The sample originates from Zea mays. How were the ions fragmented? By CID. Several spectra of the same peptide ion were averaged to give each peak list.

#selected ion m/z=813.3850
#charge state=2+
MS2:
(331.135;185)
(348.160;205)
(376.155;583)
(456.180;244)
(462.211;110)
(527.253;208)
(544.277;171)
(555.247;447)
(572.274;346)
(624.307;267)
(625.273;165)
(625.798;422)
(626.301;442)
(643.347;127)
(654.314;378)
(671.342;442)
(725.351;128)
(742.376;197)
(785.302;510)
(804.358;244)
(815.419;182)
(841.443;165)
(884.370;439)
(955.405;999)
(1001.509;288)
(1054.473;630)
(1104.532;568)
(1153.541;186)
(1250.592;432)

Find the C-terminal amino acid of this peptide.
Lysine, written K.

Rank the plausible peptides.
FGGNPVVAVC(+57.02)YAEDK
ID confidence: 0.99
Runners-up: none found

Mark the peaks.
* 955.405 = y(8)
* 1054.473 = y(9)
* 376.155 = b(4)
* 785.302 = y(6)
* 555.247 = b(6)-17
* 671.342 = b(7)
* 626.301 = y(11)^2+ isotope
* 884.370 = y(7)
* 1250.592 = y(11)
* 625.798 = y(11)^2+
* 654.314 = b(7)-17
* 572.274 = b(6)
* 456.180 = b(5)-17
* 348.160 = a(4)
* 742.376 = b(8)
* 1153.541 = y(10)
* 331.135 = internal AVC(+57.02)
* 544.277 = a(6)
* 625.273 = y(5)
* 841.443 = b(9)
* 725.351 = b(8)-17
* 643.347 = a(7)
* 462.211 = y(4)

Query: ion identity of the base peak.
Peak at m/z 955.405, assigned y(8): the last 8 residues (AVCYAEDK), charge 1+.

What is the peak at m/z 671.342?
The peak at m/z 671.342 is b(7): the first 7 residues (FGGNPVV), charge 1+.

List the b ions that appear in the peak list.
b4, b6, b7, b8 and b9.

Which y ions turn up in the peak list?
y4, y5, y6, y7, y8, y9, y10 and y11.